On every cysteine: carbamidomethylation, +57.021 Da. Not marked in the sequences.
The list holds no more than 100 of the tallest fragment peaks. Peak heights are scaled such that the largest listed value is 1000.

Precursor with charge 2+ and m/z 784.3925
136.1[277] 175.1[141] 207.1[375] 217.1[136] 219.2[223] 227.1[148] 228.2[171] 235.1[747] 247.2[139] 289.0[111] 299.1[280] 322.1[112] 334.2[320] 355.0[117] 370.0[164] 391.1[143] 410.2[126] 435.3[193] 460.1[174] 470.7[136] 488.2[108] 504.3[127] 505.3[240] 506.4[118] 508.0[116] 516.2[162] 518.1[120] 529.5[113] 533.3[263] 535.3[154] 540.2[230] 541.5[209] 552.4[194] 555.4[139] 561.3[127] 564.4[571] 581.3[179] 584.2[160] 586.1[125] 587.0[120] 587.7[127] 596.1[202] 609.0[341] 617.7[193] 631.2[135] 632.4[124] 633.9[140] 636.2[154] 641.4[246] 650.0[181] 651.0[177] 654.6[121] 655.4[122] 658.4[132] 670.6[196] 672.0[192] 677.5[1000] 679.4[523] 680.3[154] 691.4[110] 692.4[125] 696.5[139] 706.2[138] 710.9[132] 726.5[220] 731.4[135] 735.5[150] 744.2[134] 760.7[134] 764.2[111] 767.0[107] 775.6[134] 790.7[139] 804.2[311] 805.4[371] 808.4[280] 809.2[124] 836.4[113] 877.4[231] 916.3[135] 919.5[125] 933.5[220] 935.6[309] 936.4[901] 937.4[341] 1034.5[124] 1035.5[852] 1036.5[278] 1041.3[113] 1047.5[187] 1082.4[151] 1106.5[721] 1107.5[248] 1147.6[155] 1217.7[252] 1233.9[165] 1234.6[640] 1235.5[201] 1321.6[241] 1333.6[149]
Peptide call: AYVQAVQEN[Deamidated]EIFR 99%
Elemental formula: C70H106N18O23 | Calculated monoisotopic mass: 1566.7678 Da | Precursor mass error: +1.7 ppm | Measured neutral mass: 1566.770 Da
Fragment matches:
y1	175.1
y2	322.1
y3	435.3
y4	564.4
y5	679.4
y6	808.4
y7	936.4
y8	1035.5
y9	1106.5
y10	1234.6
y11	1333.6
b2	235.1
b3	334.2
b5	533.3
y10-H2O(2+)	609.0
b2-H2O	217.1
b5-NH3	516.2
a2	207.1
a5	505.3
parent-H2O(2+)	775.6
imm Y	136.1
y5 iso1	680.3
y6 iso1	809.2
y7 iso1	937.4
y8 iso1	1036.5
y9 iso1	1107.5
y10 iso1	1235.5

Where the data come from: For digestion, trypsin was used. For these measurements the instrument was Orbitrap Fusion and fragmentation was done by HCD. MS2 resolution: low (0.5 m/z tolerance).